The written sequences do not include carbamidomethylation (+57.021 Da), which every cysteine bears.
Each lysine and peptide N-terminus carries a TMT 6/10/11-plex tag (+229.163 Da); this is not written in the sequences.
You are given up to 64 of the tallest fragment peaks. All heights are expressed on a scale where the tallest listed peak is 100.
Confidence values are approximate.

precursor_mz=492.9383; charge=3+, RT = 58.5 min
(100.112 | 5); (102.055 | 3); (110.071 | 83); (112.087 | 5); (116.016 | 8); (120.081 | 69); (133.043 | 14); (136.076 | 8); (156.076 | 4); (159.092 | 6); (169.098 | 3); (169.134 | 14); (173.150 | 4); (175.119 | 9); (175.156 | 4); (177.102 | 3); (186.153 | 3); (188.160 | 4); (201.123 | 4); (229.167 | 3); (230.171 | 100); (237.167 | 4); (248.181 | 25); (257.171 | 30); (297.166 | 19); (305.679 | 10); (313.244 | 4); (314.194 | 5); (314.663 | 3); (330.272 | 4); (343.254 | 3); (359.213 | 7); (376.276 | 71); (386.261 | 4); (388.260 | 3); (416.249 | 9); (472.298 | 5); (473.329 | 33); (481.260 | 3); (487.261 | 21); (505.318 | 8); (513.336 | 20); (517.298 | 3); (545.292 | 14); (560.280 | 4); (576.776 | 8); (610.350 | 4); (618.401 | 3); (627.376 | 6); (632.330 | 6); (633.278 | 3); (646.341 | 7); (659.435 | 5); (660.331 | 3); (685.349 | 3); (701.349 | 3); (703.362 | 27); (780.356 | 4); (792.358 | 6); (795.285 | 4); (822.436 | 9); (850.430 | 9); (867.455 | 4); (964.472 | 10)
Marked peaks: 376.276 y1 +K | 513.336 y2 +H | 257.171 y2²⁺ | 627.376 y3 +N | 314.194 y3²⁺ | 416.249 b1 +W | 545.292 b2 +E | 646.341 b3 +T | 703.362 b4 +G | 850.430 b5 +F | 964.472 b6 +N | 610.350 y3-NH3 | 305.679 y3-NH3²⁺ | 685.349 b4-H2O | 517.298 a2 | 822.436 a5 | 487.261 precursor-NH3³⁺ | 102.055 E immonium | 110.071 H immonium | 120.081 F immonium | 159.092 W immonium | 230.171 tag ion
Best match: WETGFNHK
Match confidence: 0.99
Modifications: only the fixed ones; Chemical formula: C63[13C]8H103N15[15N]2O17; Monoisotopic mass: 1475.7927 Da; Precursor mass error: +0.3 ppm; Explained intensity: 65%; Bonds covered: 7 of 7; Observed mass: 1475.793 Da; Residues the ladder does not order: none

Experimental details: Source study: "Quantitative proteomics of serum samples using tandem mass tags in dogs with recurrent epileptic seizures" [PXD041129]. The analysed material came from Canis lupus. Recorded for this sample: material: serum. Protein digestion was performed with trypsin. Source instrument: Q Exactive.